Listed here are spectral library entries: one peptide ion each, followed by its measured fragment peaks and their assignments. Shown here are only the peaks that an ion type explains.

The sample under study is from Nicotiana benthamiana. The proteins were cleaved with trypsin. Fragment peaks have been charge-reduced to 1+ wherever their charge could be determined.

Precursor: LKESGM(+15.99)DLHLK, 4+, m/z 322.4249
102.055; 15.21% "imm. E"
110.072; 60.74% "imm. H"
129.102; 100.00% "y1-18"
130.086; 28.61% "y1-17"
147.113; 41.89% "y1"
199.131; 11.47% "y3^2"
260.197; 28.03% "y2"
366.177; 10.74% "int. DLH"
397.255; 34.06% "y3"
510.339; 40.31% "y4"
625.367; 22.62% "y5"
765.425; 8.65% "y7-64"
Match confidence: 0.99

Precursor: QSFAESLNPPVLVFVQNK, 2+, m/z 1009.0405
120.081; 11.63% "imm. F"
129.102; 6.81% "y1-18"
130.086; 5.16% "y1-17"
147.113; 4.80% "y1"
201.087; 7.67% "int. AE"
261.155; 6.49% "y2"
345.156; 4.35% "b3-18"
346.139; 7.52% "b3-17"
363.167; 8.14% "b3"
372.188; 7.51% "y3-17"
407.265; 7.82% "int. PPVL"
416.193; 4.20% "b4-18"
417.177; 11.42% "b4-17"
434.204; 4.39% "b4"
435.187; 5.07% "int. SFAE"
488.283; 8.48% "y4"
506.334; 6.98% "int. PPVLV"
545.236; 5.96% "b5-18"
632.269; 6.46% "b6-18"
635.352; 25.05% "y5"
653.402; 5.79% "int. PPVLVF"
734.421; 8.72% "y6"
847.503; 5.95% "y7"
859.393; 3.66% "b8-18"
1043.622; 6.38% "y9"
1140.677; 100.00% "y10"
1254.721; 15.05% "y11"
1454.834; 7.21% "y13"
Match confidence: 0.99

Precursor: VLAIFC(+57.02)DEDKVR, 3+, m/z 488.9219
120.081; 66.85% "imm. F"
157.134; 52.69% "int. LA-28"
175.119; 18.62% "y1"
185.128; 31.91% "int. LA"
185.165; 69.14% "a2"
213.160; 25.49% "b2"
233.165; 54.49% "int. IF-28"
261.160; 18.08% "int. IF"
284.197; 6.34% "b3"
298.213; 5.63% "int. LAI"
402.282; 13.12% "y3"
646.352; 8.68% "y5"
761.379; 26.37% "y6"
921.410; 48.44% "y7"
1068.478; 100.00% "y8"
1181.562; 14.92% "y9"
1252.599; 29.10% "y10"
Match confidence: 0.99